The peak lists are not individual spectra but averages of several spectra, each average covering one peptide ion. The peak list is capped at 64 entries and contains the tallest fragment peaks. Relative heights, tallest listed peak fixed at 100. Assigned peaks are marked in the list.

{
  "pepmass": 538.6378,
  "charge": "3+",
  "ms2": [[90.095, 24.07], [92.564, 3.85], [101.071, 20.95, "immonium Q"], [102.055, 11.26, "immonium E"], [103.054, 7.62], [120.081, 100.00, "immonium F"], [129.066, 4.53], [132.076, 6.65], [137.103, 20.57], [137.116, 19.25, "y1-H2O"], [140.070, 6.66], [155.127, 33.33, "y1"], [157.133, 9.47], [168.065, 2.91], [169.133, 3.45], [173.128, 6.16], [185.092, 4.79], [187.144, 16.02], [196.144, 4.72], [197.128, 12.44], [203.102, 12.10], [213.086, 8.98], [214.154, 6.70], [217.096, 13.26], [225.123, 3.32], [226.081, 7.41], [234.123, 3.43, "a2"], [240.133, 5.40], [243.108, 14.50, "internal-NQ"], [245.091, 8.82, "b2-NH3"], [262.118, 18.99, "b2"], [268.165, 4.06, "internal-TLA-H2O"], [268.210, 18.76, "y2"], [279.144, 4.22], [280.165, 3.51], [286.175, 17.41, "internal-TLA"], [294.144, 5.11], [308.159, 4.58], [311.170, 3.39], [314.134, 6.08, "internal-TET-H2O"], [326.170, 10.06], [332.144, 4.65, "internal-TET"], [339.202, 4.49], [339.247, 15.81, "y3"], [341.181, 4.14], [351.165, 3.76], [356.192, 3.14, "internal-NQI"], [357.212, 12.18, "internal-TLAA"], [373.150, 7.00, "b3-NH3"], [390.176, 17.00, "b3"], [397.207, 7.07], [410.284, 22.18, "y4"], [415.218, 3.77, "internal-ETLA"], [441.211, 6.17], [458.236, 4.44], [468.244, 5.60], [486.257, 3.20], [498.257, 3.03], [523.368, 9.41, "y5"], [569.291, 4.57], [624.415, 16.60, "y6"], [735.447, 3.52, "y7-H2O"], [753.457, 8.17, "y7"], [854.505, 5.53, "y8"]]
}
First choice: FNQIGSLTETLAAIK(+8.01) - 99%
PTMs: a heavy SILAC label on K15 | Calculated mass: 1612.8916 Da | Bonds covered: 10 of 14

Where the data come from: Origin (species): Escherichia coli. Fragmented using HCD.